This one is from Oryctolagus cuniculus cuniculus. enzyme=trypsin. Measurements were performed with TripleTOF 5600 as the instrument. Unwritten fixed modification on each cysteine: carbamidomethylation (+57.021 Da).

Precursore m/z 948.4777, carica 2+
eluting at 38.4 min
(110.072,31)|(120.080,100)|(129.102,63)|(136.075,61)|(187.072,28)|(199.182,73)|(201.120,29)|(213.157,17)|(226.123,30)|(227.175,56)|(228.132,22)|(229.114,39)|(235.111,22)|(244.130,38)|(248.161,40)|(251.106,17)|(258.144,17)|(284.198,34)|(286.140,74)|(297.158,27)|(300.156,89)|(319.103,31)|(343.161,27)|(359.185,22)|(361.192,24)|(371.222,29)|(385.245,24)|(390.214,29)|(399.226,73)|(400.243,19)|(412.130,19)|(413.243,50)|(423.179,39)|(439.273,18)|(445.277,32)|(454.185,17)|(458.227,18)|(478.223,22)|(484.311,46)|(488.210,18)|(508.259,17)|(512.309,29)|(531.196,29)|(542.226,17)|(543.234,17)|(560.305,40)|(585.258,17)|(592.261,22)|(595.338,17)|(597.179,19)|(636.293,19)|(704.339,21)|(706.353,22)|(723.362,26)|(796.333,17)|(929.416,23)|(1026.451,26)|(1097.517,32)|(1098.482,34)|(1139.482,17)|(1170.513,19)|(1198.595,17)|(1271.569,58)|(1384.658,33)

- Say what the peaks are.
  y4 at 445.277, y5 +D at 560.305, y6 +Y at 723.362, y10 at 1170.513, y11 +T at 1271.569, y11^2 at 636.293, y12 +L at 1384.658, b2 +IL at 227.175, b3 +G at 284.198, b4 +E at 413.243, b5 +V at 512.309, y2-NH3 at 229.114, y3-NH3 at 300.156, y6-NH3 at 706.353, a2 at 199.182, a4 at 385.245, a5 at 484.311, int GEV at 286.140, int LGEV at 399.226, Y immonium at 136.075

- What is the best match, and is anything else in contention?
  1) ILGEVLTECSAYDKANI [99%]

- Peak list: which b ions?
  b2, b3, b4 and b5.

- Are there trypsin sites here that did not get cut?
  The count is 1, after K14.